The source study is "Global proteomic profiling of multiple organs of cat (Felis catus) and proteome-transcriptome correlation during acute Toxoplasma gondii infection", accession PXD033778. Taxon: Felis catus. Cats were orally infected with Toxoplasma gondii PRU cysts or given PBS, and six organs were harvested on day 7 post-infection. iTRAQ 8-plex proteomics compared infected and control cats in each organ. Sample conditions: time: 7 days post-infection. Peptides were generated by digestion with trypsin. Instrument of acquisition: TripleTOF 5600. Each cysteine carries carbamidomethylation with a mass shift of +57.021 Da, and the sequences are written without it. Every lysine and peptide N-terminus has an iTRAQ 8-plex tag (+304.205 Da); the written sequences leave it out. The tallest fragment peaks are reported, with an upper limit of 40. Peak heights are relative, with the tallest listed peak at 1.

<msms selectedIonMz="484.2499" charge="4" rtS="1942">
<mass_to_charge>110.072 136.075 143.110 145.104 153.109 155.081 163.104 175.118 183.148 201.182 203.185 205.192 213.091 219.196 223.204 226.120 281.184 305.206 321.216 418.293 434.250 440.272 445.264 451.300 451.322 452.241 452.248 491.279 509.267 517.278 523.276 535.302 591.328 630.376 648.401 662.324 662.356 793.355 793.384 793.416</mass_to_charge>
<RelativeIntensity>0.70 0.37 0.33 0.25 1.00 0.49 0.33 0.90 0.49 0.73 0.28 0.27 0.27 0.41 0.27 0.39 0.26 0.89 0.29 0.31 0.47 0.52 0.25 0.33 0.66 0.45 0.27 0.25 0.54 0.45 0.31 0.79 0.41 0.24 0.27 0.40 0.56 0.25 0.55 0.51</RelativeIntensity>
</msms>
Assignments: 175.118 y1 +R, 793.384 y7, 452.248 b1 +M(ox), 509.267 b2 +G, 110.072 H immonium
Call: M(ox)GPLGLDHMASSIER (confidence 90%)
Formula: C74[13C]7H136N23[15N]O26S2
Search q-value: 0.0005
Species: Felis catus
Precursor neutral mass: 1932.970 Da
Residues the ladder does not order: P3-H8, M9-E14